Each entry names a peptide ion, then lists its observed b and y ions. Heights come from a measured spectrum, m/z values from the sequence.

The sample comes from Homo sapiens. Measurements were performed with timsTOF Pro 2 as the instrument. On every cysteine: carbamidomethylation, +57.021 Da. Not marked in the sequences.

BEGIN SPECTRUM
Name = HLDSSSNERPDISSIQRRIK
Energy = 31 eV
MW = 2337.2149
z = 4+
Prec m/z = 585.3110
m/z height ion
251.150 68 b2
366.177 39 b3
513.734 55 b9++
550.849 100 y9++
608.362 75 y10++
619.773 59 b11++
627.273 46 b6
656.888 60 y11++
719.831 50 b13++
734.939 48 y12++
763.348 63 b14++
870.359 22 b8
943.514 29 y16++
END SPECTRUM

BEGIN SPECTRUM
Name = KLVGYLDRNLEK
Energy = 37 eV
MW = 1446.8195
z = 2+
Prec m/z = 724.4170
m/z height ion
341.255 58 b3
561.340 38 b5
659.383 100 y5
674.424 54 b6
774.410 5 y6
887.495 50 y7
1050.558 28 y8
1107.579 43 y9
1172.679 31 b10
1206.648 18 y10
1301.721 30 b11
1319.732 5 y11
END SPECTRUM

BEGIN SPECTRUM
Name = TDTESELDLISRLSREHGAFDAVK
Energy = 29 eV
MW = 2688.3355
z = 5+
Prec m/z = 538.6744
m/z height ion
217.082 73 b2
246.181 57 y2
317.218 95 y3
318.130 65 b3
432.245 43 y4
447.172 45 b4
534.204 30 b5
579.314 38 y5
608.807 74 y11++
663.247 44 b6
743.400 100 y13++
891.358 43 b8
957.513 57 y17++
END SPECTRUM

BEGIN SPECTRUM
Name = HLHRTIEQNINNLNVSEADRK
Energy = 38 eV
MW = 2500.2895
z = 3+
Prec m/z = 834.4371
m/z height ion
251.150 24 b2
303.214 61 y2
418.241 71 y3
444.246 61 b7++
489.278 56 y4
565.297 94 b9++
621.839 100 b10++
678.860 40 b11++
686.863 80 y12++
705.353 40 y6
743.884 55 y13++
758.442 71 b6
792.424 92 b13++
804.421 42 y7
849.445 56 b14++
898.979 34 b15++
918.464 29 y8
1015.543 22 b8
1100.049 61 b19++
1126.081 61 y19++
1129.586 21 b9
1145.591 32 y10
1182.623 39 y20++
1242.670 28 b10
1259.634 39 y11
END SPECTRUM

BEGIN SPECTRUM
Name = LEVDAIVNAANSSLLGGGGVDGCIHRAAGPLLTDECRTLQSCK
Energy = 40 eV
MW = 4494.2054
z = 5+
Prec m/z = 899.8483
m/z height ion
243.134 100 b2
457.229 25 b4
522.234 65 y4
528.266 59 b5
635.318 82 y5
641.350 88 b6
740.419 44 b7
854.462 58 b8
889.432 27 y15++
892.467 52 y7
925.499 20 b9
960.469 87 y17++
996.536 32 b10
1110.579 87 b11
1181.540 29 y9
1197.611 53 b12
1210.597 39 b25++
1284.643 48 b13
1397.727 47 b14
END SPECTRUM

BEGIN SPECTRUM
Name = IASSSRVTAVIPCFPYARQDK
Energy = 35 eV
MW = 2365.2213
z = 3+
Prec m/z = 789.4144
m/z height ion
351.201 70 b7++
437.243 53 b9++
439.230 84 y7++
486.777 57 b10++
543.319 55 b11++
617.337 63 y5
641.306 58 y10++
697.848 57 y11++
701.394 90 b7
873.479 37 b9
877.453 100 y7
972.547 54 b10
1004.525 87 y17++
1024.521 27 y8
1085.631 73 b11
1091.557 37 y19++
1127.076 33 y20++
1184.552 47 y9
1281.604 22 y10
1342.715 47 b13
1489.783 28 b14
END SPECTRUM

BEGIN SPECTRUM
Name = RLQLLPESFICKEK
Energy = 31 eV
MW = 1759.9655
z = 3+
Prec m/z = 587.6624
m/z height ion
312.713 39 b5++
398.251 35 b3
404.250 43 y3
412.720 52 y6++
456.236 39 y7++
511.335 100 b4
564.281 39 y4
569.284 58 y9++
624.419 74 b5
677.365 31 y5
679.368 32 b11++
807.937 45 b13++
824.433 37 y6
850.515 71 b7
911.466 37 y7
1040.508 24 y8
1084.615 27 b9
1137.561 23 y9
END SPECTRUM

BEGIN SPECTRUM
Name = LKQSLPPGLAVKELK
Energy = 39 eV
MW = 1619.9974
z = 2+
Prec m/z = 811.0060
m/z height ion
260.197 69 y2
370.245 70 b3
457.277 71 b4
570.361 47 b5
667.414 100 b6
821.488 37 b8
857.545 67 y8
954.598 51 y9
1051.651 85 y10
1164.735 70 y11
1251.767 82 y12
END SPECTRUM

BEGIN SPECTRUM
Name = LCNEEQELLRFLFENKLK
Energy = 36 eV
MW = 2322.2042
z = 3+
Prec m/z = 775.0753
m/z height ion
274.122 66 b2
388.165 40 b3
502.335 44 y4
517.208 49 b4
597.853 40 y9++
631.377 20 y5
643.314 36 b10++
646.250 41 b5
654.395 52 y10++
710.937 30 y11++
716.848 36 b11++
773.390 38 b12++
774.309 48 b6
775.459 22 y12++
778.446 37 y6
839.488 33 y13++
891.530 31 y7
903.351 21 b7
904.009 48 y14++
968.531 37 y15++
1016.435 20 b8
1025.552 100 y16++
1038.598 73 y8
1089.057 30 b17++
1105.567 37 y17++
END SPECTRUM